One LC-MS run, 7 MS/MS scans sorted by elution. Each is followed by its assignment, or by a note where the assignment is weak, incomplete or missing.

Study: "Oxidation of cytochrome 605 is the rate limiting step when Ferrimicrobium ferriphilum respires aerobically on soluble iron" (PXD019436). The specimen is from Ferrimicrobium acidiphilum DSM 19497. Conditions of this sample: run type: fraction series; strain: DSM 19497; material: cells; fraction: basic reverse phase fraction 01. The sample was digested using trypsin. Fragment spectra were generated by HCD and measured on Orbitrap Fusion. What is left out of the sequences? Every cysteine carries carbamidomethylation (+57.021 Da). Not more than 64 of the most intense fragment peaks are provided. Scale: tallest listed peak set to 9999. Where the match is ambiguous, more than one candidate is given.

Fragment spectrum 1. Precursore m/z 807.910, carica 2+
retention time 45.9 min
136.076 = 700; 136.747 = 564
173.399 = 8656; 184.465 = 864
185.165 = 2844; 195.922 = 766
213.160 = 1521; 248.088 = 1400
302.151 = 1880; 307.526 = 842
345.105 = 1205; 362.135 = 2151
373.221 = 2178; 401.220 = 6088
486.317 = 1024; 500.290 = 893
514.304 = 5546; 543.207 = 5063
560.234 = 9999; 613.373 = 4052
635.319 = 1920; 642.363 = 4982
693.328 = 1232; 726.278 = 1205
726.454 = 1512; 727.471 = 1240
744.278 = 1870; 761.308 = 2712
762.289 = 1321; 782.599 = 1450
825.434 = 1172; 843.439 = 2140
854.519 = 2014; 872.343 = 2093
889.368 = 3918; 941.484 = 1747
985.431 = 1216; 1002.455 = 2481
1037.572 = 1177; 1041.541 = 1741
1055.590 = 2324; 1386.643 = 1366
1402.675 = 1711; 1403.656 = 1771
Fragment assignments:
185.165  a2
213.160  b2
248.088  y2
302.151  internal-PGF
345.105  y3-17
362.135  y3
401.220  internal-PGFV
514.304  b5
543.207  y5-17
560.234  y5
613.373  b6
642.363  internal-PGFVIQ
726.454  b7
744.278  y8-17
761.308  y8
854.519  b8
872.343  y9-17
889.368  y9
985.431  y10-17
1002.455  y10
1037.572  b11-18
1055.590  b11
1402.675  y14
Suggested sequence: VIPGFVIQGGSPTNND
Chance of being right: 0.99
Bond coverage: 8 of 15
From protein: Peptidyl-prolyl cis-trans isomerase (cypB, A0A0D8FTG1)
Organism: Ferrimicrobium acidiphilum
Residues the ladder does not order: V1-I2, P3-F5, G9-S11, P12-T13, N15-D16

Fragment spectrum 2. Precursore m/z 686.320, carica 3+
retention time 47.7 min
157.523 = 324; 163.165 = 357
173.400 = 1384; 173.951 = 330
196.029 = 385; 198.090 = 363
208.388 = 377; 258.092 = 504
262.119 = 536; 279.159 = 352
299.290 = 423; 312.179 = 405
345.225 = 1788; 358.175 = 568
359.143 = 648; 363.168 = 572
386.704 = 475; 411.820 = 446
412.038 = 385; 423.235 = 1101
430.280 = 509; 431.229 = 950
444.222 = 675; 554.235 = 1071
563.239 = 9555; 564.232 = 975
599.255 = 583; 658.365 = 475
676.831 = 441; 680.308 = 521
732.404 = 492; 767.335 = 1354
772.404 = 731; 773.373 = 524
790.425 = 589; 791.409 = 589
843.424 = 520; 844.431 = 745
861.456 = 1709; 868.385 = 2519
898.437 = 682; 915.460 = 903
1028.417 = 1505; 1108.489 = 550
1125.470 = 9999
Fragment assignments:
258.092  internal-PC
262.119  b2
358.175  internal-TNAA
363.168  b3
444.222  b4-18
554.235  y10-18^2
563.239  y10^2
658.365  b6-18
680.308  y6
767.335  y7
772.404  b7-18
844.431  b8-17
861.456  b8
868.385  y8
915.460  b9-17
1028.417  y9
1125.470  y10
Suggested sequence: FNTVITNAAPCTSSQASCK
Chance of being right: 0.90
Bond coverage: 8 of 18
From protein: Periplasmic oligopeptide-binding protein (oppA, A0A0D8FXN5)
Organism: Ferrimicrobium acidiphilum
Residues the ladder does not order: F1-N2, V4-A8, S14-K19

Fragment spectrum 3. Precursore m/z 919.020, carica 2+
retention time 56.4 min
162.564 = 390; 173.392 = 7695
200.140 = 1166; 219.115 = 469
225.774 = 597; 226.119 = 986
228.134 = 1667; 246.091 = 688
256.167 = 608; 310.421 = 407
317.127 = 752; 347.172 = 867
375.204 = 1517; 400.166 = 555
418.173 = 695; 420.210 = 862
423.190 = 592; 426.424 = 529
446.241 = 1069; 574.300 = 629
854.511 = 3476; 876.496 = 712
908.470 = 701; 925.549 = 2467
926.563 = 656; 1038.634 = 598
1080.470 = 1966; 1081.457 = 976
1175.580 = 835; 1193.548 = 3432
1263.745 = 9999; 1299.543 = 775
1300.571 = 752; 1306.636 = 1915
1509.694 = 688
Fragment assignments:
200.140  a2
219.115  internal-FA
226.119  internal-QP
228.134  b2
347.172  internal-FAQ
375.204  b3
446.241  b4
574.300  b5
854.511  y8
925.549  y9
1038.634  y10
1263.745  y12
Suggested sequence: NIFAQPQIAPAQAVLQK
Chance of being right: 0.90
Bond coverage: 7 of 16
From protein: Leucine-binding protein domain-containing protein (FEAC_09740, A0A0D8FYA6)
Organism: Ferrimicrobium acidiphilum
Residues the ladder does not order: N1-I2, P6-Q7, P10-K17

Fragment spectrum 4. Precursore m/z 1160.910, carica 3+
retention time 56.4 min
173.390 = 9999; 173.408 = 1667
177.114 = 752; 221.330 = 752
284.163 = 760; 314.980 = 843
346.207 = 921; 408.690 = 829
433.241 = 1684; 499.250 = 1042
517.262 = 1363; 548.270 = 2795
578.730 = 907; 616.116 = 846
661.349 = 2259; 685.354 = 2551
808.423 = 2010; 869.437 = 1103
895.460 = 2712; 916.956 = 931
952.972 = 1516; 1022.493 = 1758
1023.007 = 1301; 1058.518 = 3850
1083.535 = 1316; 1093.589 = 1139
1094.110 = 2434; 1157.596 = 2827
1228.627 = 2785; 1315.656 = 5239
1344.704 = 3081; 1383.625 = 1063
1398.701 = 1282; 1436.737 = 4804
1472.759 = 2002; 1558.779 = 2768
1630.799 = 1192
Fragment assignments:
284.163  b3-18
346.207  y3
433.241  y4
499.250  b5-18
517.262  b5
548.270  y5
661.349  y6
685.354  b7
808.423  y7
869.437  b9
895.460  y8
1022.493  y20^2
1058.518  y9
1157.596  y10
1228.627  y11
1315.656  y12
1436.737  b15
1558.779  y15
1630.799  b17-18
Suggested sequence: TSLSQPAPSPTAANLPDTTASGVSAVYSFLN(+0.98)SQAK at M+1
Chance of being right: 0.80
Other possibilities: TSLSQPAPSPTAAN(+0.98)LPDTTASGVSAVYSFLN(+0.98)SQAK [0.05]; something unlisted [0.15]
A deamidated peptide is hard to tell from a heavier isotope of the unmodified one.
From protein: Bacterial extracellular solute-binding protein (FEAC_09250, A0A0D8FVB3)
Organism: Ferrimicrobium acidiphilum

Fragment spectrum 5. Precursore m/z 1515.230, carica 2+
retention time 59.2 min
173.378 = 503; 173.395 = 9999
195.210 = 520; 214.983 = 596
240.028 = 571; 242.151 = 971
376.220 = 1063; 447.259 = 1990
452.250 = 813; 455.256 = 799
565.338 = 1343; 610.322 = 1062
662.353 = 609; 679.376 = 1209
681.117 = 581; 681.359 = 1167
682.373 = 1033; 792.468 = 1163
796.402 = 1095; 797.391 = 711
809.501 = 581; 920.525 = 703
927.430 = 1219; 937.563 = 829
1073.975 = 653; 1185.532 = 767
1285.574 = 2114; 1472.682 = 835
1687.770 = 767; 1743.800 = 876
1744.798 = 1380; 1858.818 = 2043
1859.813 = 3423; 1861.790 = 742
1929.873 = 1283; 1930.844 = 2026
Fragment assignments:
242.151  b3
376.220  y4
447.259  y5
452.250  b5-17
565.338  b6-17
610.322  y6
679.376  b7-17
681.359  y7
792.468  b8-17
809.501  b8
920.525  b9-17
927.430  y9
937.563  b9
1285.574  y12
1743.800  y17
1744.798  y17+i
1858.818  y18
1859.813  y18+i
1929.873  y19
Suggested sequence: GLALNLNLQYAN(+0.98)GNTSVTQEMDAYASAAK
Chance of being right: 0.55
Other possibilities: GLALNLNLQYANGNTSVTQ(+0.98)EMDAYASAAK [0.15]; GLALNLNLQYANGN(+0.98)TSVTQEMDAYASAAK [0.10]; something unlisted [0.20]
Positional isomers that this scan does not fully resolve.
From protein: Periplasmic oligopeptide-binding protein (oppA, A0A0D8FXN5)
Organism: Ferrimicrobium acidiphilum

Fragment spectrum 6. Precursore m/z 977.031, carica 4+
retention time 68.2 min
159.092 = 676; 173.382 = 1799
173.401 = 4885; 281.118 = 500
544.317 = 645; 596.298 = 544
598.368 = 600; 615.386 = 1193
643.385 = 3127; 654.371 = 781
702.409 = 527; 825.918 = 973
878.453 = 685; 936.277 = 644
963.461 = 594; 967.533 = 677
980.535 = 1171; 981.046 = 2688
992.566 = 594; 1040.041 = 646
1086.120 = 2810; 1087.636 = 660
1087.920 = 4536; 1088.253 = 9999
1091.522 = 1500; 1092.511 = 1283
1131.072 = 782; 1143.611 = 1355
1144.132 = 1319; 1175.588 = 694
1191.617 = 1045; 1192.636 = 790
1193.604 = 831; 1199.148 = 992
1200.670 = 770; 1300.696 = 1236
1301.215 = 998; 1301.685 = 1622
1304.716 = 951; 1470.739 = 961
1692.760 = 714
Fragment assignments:
159.092  imm(W)
544.317  b5
615.386  a6
643.385  b6
654.371  y18^3
981.046  y18^2
1086.120  y20^2
1087.920  y29^3
1088.253  y29^3+i
1199.148  y22-17^2
1300.696  y23^2
1304.716  b12
Suggested sequence: YLGPLVPPEPQIWQDPIPAVDHQLVSEADIAVLKR at M+1
Chance of being right: 0.60
Other possibilities: something unlisted [0.40]

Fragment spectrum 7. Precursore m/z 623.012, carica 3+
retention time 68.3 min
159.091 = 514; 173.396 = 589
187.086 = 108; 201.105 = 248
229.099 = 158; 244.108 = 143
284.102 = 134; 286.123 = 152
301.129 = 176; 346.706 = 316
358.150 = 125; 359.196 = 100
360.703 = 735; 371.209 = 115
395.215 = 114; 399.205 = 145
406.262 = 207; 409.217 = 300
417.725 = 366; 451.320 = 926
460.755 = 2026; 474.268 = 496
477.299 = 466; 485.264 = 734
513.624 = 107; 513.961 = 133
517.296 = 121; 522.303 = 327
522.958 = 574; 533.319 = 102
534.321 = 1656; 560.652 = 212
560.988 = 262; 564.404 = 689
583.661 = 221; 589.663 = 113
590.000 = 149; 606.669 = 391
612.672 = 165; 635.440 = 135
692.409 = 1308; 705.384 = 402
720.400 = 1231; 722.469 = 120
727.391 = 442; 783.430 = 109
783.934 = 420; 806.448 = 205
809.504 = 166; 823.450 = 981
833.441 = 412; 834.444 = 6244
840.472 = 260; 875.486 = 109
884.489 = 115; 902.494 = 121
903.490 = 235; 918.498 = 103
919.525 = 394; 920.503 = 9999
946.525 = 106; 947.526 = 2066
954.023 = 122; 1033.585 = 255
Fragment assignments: -
Suggested sequence: unassigned